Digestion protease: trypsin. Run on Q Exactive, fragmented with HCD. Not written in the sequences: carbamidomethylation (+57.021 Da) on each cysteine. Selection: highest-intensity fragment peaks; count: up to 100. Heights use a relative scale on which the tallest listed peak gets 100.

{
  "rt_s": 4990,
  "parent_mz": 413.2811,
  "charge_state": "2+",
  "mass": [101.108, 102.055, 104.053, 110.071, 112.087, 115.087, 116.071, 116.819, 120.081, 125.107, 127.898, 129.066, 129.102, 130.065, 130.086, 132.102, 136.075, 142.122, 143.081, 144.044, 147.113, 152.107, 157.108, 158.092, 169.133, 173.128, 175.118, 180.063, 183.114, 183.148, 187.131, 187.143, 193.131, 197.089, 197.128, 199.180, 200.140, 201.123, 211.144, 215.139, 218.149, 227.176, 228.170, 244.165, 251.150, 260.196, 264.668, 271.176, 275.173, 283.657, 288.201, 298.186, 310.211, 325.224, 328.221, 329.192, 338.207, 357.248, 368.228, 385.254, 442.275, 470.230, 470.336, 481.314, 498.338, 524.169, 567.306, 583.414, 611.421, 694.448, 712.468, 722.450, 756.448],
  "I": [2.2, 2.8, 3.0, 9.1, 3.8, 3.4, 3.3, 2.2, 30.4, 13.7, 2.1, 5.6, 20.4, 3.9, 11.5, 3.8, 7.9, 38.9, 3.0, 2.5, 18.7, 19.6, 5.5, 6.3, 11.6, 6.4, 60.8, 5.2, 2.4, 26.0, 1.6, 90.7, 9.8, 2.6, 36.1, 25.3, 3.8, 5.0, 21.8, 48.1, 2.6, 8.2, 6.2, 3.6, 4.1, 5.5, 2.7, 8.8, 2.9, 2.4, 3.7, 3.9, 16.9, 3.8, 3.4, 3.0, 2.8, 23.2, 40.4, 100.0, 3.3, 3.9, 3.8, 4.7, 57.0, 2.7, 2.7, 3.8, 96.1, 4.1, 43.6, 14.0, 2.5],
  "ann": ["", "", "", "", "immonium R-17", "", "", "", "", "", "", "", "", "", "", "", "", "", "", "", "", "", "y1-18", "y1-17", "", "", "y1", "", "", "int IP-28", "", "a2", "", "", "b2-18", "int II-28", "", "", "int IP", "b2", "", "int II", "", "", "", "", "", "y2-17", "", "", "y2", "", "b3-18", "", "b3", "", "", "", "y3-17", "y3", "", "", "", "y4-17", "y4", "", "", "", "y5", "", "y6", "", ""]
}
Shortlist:
- LTIIPLR 0.99
Modified residues: none; Elemental formula: C39H72N10O9; Theoretical neutral mass: 824.5484 Da; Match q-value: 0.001